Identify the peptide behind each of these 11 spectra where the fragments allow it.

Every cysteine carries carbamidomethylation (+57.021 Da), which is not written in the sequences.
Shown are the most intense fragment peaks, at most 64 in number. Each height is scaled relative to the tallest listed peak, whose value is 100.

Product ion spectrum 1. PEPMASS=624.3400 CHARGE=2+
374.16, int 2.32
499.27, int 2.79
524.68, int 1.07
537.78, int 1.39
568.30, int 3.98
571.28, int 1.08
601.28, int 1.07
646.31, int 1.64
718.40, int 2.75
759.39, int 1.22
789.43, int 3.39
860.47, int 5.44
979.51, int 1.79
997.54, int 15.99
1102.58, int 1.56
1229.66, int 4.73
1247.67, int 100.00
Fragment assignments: 718.40 (y5) | 789.43 (y6) | 860.47 (y7) | 997.54 (y8) | 499.27 (y8++) | 979.51 (y8-H2O) | 1247.67 (precursor)
Hits:
1. LHHAADLEK(hib)K - very weak
2. LHHAADLEKK(hib) - very weak
Too few site-determining ions to place the modification firmly.

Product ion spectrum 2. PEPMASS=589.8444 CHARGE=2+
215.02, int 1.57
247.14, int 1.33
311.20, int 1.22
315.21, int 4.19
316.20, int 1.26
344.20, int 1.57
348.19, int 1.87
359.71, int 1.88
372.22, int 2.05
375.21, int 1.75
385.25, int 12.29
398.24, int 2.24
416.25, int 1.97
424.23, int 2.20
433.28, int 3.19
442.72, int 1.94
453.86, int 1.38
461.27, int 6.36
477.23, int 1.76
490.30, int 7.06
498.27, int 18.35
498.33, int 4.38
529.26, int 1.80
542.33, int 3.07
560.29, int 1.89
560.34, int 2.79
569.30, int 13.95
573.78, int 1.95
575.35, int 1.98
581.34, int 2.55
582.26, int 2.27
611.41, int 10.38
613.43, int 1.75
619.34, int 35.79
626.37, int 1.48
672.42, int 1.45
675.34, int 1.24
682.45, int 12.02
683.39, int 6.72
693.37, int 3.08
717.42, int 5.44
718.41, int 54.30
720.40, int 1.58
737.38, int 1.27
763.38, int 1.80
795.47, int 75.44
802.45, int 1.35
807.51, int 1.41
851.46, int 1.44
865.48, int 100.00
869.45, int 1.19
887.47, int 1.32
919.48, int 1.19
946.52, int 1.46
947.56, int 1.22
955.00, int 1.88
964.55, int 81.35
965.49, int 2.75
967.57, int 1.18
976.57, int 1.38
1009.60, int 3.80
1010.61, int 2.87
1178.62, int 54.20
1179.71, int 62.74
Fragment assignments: 490.30 (y3) | 619.34 (y4) | 718.41 (y5) | 359.71 (y5++) | 865.48 (y6) | 964.55 (y7) | 461.27 (b4) | 560.34 (b5) | 372.22 (y2-NH3) | 424.23 (y6-H2O++) | 542.33 (b5-H2O) | 433.28 (a4) | 581.34 (precursor-NH3++) | 247.14 (int(VF)) | 477.23 (int(FVET))
Hits:
1. TIVFVETK(hib)R - strong
Bonds covered: 5 of 8; Taxon: Mus musculus

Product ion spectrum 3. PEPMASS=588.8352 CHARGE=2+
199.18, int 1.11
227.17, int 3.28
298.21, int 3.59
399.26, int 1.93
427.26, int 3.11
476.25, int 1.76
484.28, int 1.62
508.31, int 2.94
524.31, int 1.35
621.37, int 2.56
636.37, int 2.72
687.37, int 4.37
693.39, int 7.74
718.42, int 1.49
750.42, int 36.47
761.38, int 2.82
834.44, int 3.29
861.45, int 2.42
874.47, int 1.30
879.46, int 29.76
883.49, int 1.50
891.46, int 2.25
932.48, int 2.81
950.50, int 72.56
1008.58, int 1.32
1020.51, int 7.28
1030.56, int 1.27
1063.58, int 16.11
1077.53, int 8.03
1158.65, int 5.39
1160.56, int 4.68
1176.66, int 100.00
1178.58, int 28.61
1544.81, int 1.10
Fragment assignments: 508.31 (y3) | 636.37 (y5) | 693.39 (y6) | 750.42 (y7) | 879.46 (y8) | 950.50 (y9) | 1063.58 (y10) | 227.17 (b2) | 298.21 (b3) | 427.26 (b4) | 484.28 (b5) | 883.49 (b9) | 1030.56 (b10) | 861.45 (y8-H2O) | 932.48 (y9-H2O) | 199.18 (a2) | 399.26 (a4) | 1176.66 (precursor)
Hits:
1. ILAEGGGAK(hib)FK - strong
Bonds covered: 9 of 10; Taxon: Mus musculus

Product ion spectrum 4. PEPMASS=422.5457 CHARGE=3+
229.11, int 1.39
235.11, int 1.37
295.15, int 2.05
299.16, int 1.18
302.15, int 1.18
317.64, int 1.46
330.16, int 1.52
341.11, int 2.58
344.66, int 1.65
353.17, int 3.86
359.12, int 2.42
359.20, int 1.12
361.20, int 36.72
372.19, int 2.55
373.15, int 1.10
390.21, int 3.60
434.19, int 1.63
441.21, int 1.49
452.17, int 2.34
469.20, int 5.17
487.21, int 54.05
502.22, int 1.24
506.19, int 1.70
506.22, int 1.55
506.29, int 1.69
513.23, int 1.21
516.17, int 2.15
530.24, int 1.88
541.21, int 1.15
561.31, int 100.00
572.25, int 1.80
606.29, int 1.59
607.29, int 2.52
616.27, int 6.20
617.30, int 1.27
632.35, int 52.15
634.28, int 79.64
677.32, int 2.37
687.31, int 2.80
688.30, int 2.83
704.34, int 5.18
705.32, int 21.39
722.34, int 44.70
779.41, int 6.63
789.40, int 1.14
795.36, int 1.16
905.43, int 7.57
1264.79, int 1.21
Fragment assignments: 361.20 (y2) | 561.31 (y3) | 632.35 (y4) | 779.41 (y5) | 390.21 (y5++) | 372.19 (b4) | 487.21 (b5) | 634.28 (b6) | 317.64 (b6++) | 705.32 (b7) | 353.17 (b7++) | 905.43 (b8) | 469.20 (b5-H2O) | 235.11 (b5-H2O++) | 616.27 (b6-H2O) | 687.31 (b7-H2O) | 677.32 (a7) | 359.12 (int(DGAD))
Hits:
1. KDGADFAK(lac)WR - strong
Bonds covered: 5 of 9

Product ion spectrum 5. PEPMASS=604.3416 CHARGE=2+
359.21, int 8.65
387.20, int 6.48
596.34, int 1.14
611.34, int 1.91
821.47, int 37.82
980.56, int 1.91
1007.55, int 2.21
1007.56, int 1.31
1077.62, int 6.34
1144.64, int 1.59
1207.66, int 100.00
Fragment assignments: 611.34 (y5) | 821.47 (y7) | 1007.56 (y8) | 387.20 (b2) | 359.21 (a2)
Hits:
1. K(lac)WPLYLSTK - weak

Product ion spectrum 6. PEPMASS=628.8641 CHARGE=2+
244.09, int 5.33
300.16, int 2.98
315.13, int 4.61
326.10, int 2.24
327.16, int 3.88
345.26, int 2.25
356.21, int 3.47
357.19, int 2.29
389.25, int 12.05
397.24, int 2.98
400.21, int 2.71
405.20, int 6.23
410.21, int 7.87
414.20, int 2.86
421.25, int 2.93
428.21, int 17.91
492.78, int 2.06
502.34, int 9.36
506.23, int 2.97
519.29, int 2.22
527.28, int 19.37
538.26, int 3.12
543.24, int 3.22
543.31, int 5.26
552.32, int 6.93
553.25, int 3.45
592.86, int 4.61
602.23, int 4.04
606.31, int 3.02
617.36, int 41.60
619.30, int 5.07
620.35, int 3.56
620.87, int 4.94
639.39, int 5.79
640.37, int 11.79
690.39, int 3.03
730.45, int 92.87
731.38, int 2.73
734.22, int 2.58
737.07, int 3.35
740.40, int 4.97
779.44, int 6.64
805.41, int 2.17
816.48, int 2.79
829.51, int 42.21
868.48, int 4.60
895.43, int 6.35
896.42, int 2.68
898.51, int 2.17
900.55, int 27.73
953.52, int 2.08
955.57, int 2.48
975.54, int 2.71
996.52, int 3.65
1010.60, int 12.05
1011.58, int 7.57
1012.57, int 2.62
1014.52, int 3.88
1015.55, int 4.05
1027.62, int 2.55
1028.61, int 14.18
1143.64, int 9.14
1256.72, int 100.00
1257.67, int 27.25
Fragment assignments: 389.25 (y2) | 502.34 (y3) | 617.36 (y4) | 730.45 (y5) | 829.51 (y6) | 900.55 (y7) | 1028.61 (y8) | 1143.64 (y9) | 428.21 (b4) | 527.28 (b5) | 640.37 (b6) | 868.48 (b8) | 1010.60 (y8-H2O) | 1011.58 (y8-NH3) | 410.21 (b4-H2O) | 620.35 (precursor-NH3++) | 1256.72 (precursor) | 244.09 (int(DQ)) | 414.20 (int(DQAV))
Hits:
1. LDQAVLDLK(hib)R - strong
Bonds covered: 8 of 9; Taxon: Mus musculus

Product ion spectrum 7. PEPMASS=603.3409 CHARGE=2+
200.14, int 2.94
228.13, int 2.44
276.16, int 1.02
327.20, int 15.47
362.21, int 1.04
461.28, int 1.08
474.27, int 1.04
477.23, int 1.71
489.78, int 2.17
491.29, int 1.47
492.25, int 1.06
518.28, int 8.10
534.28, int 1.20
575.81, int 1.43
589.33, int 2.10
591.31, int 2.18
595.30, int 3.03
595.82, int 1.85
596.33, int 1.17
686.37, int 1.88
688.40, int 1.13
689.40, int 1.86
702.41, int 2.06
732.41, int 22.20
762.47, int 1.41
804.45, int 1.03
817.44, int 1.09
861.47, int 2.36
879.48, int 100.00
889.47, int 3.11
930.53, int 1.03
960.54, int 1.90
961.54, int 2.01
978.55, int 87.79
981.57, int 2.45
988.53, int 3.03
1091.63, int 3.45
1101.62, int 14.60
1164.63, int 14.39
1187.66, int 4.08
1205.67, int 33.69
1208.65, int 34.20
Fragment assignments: 276.16 (y2) | 518.28 (y4) | 732.41 (y5) | 879.48 (y6) | 978.55 (y7) | 489.78 (y7++) | 1091.63 (y8) | 228.13 (b2) | 327.20 (b3) | 474.27 (b4) | 688.40 (b5) | 817.44 (b6) | 930.53 (b7) | 861.47 (y6-H2O) | 960.54 (y7-H2O) | 200.14 (a2) | 1205.67 (precursor) | 362.21 (int(FK(hib))) | 461.28 (int(VFK(hib))) | 961.54 (y7-H2O 13C)
Hits:
1. NLVFK(hib)EIEK - strong
Bonds covered: 7 of 8; Taxon: Mus musculus

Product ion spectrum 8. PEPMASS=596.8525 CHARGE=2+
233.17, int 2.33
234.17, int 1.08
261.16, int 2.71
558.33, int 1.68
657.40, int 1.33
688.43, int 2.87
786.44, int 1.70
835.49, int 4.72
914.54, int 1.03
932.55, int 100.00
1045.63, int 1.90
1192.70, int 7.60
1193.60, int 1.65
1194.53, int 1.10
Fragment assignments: 688.43 (y5) | 835.49 (y6) | 932.55 (y7) | 1045.63 (y8) | 261.16 (b2) | 914.54 (y7-H2O) | 233.17 (a2) | 1192.70 (precursor) | 558.33 (int(PFK(hib)V)) | 657.40 (int(PFK(hib)VV)) | 786.44 (int(PFK(hib)VVE))
Hits:
1. FLPFK(hib)VVEK - strong
Bonds covered: 4 of 8; Taxon: Mus musculus

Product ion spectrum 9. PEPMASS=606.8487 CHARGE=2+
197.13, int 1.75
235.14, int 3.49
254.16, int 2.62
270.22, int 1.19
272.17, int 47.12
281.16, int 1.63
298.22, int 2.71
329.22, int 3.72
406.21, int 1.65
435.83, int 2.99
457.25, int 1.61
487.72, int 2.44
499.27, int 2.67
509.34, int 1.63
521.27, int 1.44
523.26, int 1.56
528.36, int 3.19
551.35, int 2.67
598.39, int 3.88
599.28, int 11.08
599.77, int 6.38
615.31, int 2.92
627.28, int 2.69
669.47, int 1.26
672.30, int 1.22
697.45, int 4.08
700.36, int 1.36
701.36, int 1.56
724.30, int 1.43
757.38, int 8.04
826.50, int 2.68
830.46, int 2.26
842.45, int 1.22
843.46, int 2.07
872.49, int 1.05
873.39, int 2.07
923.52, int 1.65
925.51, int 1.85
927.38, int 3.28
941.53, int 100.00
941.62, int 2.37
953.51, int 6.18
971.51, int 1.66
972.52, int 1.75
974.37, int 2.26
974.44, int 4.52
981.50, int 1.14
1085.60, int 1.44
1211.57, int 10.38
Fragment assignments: 272.17 (y2) | 615.31 (y5) | 757.38 (y7) | 971.51 (y8) | 598.39 (b5) | 826.50 (b7) | 941.53 (b8) | 254.16 (y2-H2O) | 509.34 (b4-H2O) | 923.52 (b8-H2O) | 972.52 (y8 13C)
Hits:
1. KIK(hib)AAVEDPR - moderate
2. K(hib)IKAAVEDPR - very weak
Too few site-determining ions to place the modification firmly.
Taxon: Mus musculus

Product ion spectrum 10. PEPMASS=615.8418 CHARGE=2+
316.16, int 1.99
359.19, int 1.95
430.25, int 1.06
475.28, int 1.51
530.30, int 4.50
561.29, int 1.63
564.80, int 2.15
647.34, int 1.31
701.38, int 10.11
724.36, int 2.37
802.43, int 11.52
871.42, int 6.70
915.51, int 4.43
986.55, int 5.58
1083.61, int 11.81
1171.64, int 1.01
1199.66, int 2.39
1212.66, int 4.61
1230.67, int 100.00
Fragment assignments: 475.28 (y3) | 701.38 (y5) | 802.43 (y6) | 915.51 (y7) | 986.55 (y8) | 1083.61 (y9) | 316.16 (b3) | 530.30 (b5) | 1230.67 (precursor)
Hits:
1. FPALTPEQK(lac)K - strong
Bonds covered: 6 of 9; Taxon: Mus musculus

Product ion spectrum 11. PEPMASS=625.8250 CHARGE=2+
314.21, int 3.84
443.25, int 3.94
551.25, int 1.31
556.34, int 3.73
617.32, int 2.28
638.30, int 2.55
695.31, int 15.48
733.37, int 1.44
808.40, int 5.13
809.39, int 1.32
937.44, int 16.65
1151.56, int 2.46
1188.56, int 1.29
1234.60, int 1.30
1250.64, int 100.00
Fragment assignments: 551.25 (y5) | 638.30 (y6) | 695.31 (y7) | 808.40 (y8) | 937.44 (y9) | 1151.56 (y10) | 314.21 (b2) | 443.25 (b3) | 556.34 (b4) | 617.32 (precursor-NH3++) | 1250.64 (precursor)
Hits:
1. VK(hib)EIGSTMSGR - strong
Bonds covered: 6 of 10

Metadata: Sample origin: Mus musculus. Enzyme used for proteolysis: trypsin. What were the spectra measured on? timsTOF Pro. The software merged each recognised isotope cluster into one peak at charge 1.